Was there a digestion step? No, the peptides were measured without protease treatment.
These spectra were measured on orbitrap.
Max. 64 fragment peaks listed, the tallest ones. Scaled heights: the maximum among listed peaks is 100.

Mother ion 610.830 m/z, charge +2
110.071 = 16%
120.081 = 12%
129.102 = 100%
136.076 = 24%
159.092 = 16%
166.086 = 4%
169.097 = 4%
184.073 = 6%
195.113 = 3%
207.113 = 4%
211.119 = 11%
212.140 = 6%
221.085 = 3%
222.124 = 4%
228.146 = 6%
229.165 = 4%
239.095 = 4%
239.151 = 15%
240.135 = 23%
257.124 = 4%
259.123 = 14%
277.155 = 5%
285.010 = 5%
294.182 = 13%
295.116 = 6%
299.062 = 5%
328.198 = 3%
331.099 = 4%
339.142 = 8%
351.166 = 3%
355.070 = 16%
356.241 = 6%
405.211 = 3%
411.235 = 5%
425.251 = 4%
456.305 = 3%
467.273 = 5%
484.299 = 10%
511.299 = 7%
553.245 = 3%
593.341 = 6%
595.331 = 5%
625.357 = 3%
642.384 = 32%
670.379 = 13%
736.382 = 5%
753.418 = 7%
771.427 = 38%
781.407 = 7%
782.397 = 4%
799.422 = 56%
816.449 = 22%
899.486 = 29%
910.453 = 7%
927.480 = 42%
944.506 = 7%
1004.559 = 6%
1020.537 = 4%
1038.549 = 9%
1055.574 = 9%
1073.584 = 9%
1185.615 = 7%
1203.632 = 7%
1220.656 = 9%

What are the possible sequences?
ARKQWEQKF (99%)

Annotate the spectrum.
120.081 (imm F); 159.092 (imm W); 166.086 (y1); 211.119 (b2-NH3); 228.146 (b2); 277.155 (y2-NH3); 294.182 (y2); 356.241 (b3); 405.211 (y3-NH3); 456.305 (a4); 467.273 (b4-NH3); 484.299 (b4); 642.384 (a5); 670.379 (b5); 771.427 (a6); 781.407 (b6-H2O); 782.397 (b6-NH3); 799.422 (b6); 899.486 (a7); 910.453 (b7-NH3); 927.480 (b7); 1038.549 (b8-NH3); 1055.574 (b8); 1220.656 (p)

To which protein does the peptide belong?
Nuclear receptor corepressor 2 (NCOR2, Q9Y618), residues 290 to 298.

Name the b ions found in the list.
b2, b3, b4, b5, b6, b7 and b8.

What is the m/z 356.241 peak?
m/z 356.241, ion b3, the first 3 residues (ARK), charge 1+.

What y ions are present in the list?
y1 and y2.